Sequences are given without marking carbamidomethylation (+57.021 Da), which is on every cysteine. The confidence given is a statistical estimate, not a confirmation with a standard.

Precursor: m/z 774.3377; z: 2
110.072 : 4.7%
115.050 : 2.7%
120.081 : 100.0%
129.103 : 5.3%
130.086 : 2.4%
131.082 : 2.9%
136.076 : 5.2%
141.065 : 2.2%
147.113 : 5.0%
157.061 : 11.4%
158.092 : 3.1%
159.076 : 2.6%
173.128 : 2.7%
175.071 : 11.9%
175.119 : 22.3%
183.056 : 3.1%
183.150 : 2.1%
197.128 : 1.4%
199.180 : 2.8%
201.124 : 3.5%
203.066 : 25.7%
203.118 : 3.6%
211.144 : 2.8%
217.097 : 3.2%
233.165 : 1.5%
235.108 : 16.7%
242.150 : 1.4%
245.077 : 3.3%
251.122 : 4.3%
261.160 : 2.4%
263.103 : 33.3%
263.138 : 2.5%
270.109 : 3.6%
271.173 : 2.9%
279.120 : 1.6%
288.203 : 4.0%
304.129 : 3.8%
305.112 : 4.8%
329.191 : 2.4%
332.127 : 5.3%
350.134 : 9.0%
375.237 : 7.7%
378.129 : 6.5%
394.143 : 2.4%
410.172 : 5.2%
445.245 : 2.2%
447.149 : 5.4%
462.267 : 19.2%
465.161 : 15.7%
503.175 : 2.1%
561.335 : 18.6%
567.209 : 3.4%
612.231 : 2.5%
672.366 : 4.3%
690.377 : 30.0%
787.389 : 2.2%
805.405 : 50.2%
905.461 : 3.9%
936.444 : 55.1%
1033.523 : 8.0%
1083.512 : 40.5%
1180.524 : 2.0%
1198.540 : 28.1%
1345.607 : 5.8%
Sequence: SDFDFMDEVSSLR (0.99)
Elemental formula: C66H98N16O25S
Monoisotopic mass: 1546.6610 Da
Precursor mass error: -0.1 ppm
Share of listed intensity explained: 83%
Bond coverage: 11 of 12
Residues whose order the peaks leave open: S1-D2
Peak assignments: 175.12 [y1 +R]; 288.20 [y2 +L]; 375.24 [y3 +S]; 462.27 [y4 +S]; 561.34 [y5 +V]; 690.38 [y6 +E]; 805.41 [y7 +D]; 936.44 [y8 +M]; 1083.51 [y9 +F]; 1198.54 [y10 +D]; 1345.61 [y11 +F]; 203.07 [b2 +SD]; 350.13 [b3 +F]; 465.16 [b4 +D]; 612.23 [b5 +F]; 158.09 [y1-NH3]; 445.25 [y4-NH3]; 672.37 [y6-H2O]; 787.39 [y7-H2O]; 1180.52 [y10-H2O]; 332.13 [b3-H2O]; 447.15 [b4-H2O]; 175.07 [a2]; 173.13 [SL-CO internal]; 201.12 [SL internal]; 235.11 [DF-CO internal]; 245.08 [DE internal]; 263.10 [DF internal]; 378.13 [DFD internal]; 394.14 [DFM internal]; 410.17 [FDF internal]; 120.08 [Imm-F]

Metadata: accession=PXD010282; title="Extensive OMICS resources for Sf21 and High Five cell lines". Species in the dataset: Spodoptera frugiperda and Trichoplusia ni. Recorded for this sample: strain: Sf21; material: cells; extract: tryptic peptides, high pH reversed-phase prefractionated; method: MaxQuant Andromeda peak list, HCD FTMS. Protease: trypsin. Charge deconvolution was applied to those fragments whose charge was readable.